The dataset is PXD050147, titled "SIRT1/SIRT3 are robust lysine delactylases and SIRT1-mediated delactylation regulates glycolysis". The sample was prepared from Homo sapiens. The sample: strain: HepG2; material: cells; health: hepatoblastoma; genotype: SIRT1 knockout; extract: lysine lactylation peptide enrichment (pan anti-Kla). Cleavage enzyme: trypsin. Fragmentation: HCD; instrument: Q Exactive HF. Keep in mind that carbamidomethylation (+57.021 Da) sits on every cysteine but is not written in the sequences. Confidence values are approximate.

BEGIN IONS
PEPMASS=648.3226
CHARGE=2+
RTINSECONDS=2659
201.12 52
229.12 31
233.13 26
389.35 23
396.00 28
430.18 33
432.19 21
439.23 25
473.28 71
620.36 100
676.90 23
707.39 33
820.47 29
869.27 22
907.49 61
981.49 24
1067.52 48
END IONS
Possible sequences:
#1 VECSK(lac)FGQIR, more likely than not
Measured neutral mass: 1294.631 Da
Peak labels:
473.28 y4
620.36 y5
820.47 y6
907.49 y7
1067.52 y8
229.12 b2
432.19 b7-NH3++
201.12 a2